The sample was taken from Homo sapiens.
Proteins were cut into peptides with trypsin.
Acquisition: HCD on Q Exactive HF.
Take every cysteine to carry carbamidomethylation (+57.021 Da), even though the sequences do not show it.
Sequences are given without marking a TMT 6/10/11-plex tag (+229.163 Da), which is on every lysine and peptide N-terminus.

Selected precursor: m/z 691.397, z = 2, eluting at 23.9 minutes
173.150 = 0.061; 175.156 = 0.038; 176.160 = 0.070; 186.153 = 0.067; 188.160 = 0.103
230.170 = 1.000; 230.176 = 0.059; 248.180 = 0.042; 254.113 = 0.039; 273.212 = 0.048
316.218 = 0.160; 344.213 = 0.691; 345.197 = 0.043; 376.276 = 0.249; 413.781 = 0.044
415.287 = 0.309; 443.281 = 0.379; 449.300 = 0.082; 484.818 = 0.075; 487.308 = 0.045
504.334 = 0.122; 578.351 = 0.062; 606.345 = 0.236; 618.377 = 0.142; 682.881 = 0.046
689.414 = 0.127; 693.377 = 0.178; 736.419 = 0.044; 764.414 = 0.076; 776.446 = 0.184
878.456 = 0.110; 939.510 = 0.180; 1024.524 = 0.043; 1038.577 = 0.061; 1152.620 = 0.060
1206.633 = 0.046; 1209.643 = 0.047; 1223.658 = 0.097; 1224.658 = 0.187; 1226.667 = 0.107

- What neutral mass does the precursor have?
  It is 1380.779 Da, since (m/z − 1.00728) × 2 gives that value.

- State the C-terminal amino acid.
  The residue is lysine (K).

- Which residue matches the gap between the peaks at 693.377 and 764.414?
  The residue mass of alanine (A) is 71.037, which matches the gap of 71.037.

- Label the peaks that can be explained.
  376.28 (y1+ +K), 504.33 (y2+ +Q), 618.38 (y3+ +N), 689.41 (y4+ +A), 776.45 (y5+ +S), 939.51 (y6+ +Y), 1038.58 (y7+ +V), 344.21 (b1+ +N), 443.28 (b2+ +V), 606.35 (b3+ +Y), 693.38 (b4+ +S), 764.41 (b5+ +A), 878.46 (b6+ +N), 487.31 (y2-NH3+), 316.22 (a1+), 415.29 (a2+), 578.35 (a3+), 736.42 (a5+), 682.88 (precursor-NH3++), 230.17 (intact tag)

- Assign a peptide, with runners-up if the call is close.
  NVYSANQK
Conf.: high, 99%

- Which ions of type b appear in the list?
  b1, b2, b3, b4, b5 and b6.

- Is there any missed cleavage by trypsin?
  None present.

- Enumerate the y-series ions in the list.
  y1, y2, y3, y4, y5, y6 and y7.